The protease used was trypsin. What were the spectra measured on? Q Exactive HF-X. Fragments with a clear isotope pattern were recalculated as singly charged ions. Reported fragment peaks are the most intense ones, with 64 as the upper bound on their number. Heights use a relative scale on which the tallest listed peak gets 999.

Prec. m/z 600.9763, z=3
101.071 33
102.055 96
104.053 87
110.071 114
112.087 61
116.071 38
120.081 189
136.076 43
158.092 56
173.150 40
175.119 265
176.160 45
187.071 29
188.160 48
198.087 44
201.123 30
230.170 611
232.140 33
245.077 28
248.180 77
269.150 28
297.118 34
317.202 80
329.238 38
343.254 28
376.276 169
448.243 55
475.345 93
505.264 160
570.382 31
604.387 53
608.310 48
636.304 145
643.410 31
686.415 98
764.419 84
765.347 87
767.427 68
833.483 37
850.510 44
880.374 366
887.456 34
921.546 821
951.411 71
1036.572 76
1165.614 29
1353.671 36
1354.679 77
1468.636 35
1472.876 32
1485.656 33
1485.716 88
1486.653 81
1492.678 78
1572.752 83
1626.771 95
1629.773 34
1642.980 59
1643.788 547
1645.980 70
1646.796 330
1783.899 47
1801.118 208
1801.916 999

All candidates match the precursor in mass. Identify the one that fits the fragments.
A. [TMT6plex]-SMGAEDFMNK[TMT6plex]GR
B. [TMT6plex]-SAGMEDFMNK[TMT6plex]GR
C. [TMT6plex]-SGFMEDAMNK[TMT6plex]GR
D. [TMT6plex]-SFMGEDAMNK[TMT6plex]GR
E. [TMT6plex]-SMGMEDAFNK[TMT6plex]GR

Candidate E: [TMT6plex]-SMGMEDAFNK[TMT6plex]GR. The b and y ions that match come to 7 for A, 4 for B, 4 for C, 4 for D and 14 for E.

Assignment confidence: confident
Identified fragments:
| m/z | ion |
|---|---|
| 102.055 | imm. E |
| 104.053 | imm. M |
| 112.087 | imm. R-NH3 |
| 120.081 | imm. F |
| 158.092 | y1-NH3+ |
| 175.119 | y1+ |
| 230.170 | cleaved tag |
| 232.140 | y2+ |
| 317.202 | b1+ |
| 448.243 | b2+ |
| 505.264 | b3+ |
| 608.310 | a4+ |
| 636.304 | b4+ |
| 686.415 | y4-NH3+ |
| 765.347 | b5+ |
| 833.483 | y5-NH3+ |
| 850.510 | y5+ |
| 880.374 | b6+ |
| 921.546 | y6+ |
| 951.411 | b7+ |
| 1036.572 | y7+ |
| 1165.614 | y8+ |
| 1353.671 | y10+ |